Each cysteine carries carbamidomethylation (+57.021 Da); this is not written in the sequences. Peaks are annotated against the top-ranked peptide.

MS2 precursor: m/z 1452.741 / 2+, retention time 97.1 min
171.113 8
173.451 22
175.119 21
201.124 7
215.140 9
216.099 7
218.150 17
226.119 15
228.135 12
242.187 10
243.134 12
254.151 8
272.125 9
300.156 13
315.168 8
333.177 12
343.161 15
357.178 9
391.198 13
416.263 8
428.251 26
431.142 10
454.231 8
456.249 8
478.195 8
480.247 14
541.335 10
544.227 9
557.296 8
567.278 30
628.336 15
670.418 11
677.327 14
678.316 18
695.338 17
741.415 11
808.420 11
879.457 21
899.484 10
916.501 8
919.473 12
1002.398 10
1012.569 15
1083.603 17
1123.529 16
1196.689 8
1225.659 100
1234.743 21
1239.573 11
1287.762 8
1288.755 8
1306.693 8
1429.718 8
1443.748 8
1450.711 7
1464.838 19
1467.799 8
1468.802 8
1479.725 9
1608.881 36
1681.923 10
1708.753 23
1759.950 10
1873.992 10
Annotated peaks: 218.150 [y2]; 333.177 [y3]; 480.247 [y4]; 567.278 [y5]; 695.338 [y6]; 808.420 [y7]; 879.457 [y8]; 1123.529 [y10]; 1479.725 [y13]; 242.187 [b2]; 428.251 [b4]; 541.335 [b5]; 741.415 [b7]; 899.484 [b9]; 1012.569 [b10]; 1083.603 [b11]; 1196.689 [b12]; 201.124 [y2-NH3]; 315.168 [y3-H2O]; 677.327 [y6-H2O]; 678.316 [y6-NH3]; 1443.748 [precursor-H2O^2]; 300.156 [int ADI]; 343.161 [int LND]; 431.142 [int DEDA]; 478.195 [int QSFD]
Top candidate: IKADIEAGTLALNDKIDEDAIQSFDAK (confidence 0.99)
PTMs: none | Calculated monoisotopic mass: 2903.4764 Da | Cleavages seen: 17 of 26 | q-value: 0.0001 | Protein: peptidylprolyl isomerase (HMPREF0397_0661, D5RBS6) | Position in protein: 458-484 | Measured neutral mass: 2903.467 Da | Residues the ladder does not order: I1-K2, A3-D4, E6-A7, G8-T9, N13-D14, K15-D17, E18-D19, A26-K27

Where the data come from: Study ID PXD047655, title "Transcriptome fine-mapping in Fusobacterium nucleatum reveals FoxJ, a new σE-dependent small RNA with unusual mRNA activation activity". Sample species: Fusobacterium nucleatum subsp. nucleatum ATCC 23726. Recorded for this sample: strain: ATCC 23726; material: cells; genome: NZ_CP028109.1. Protein cleavage by trypsin. Instrument = Orbitrap Fusion; fragmentation = HCD.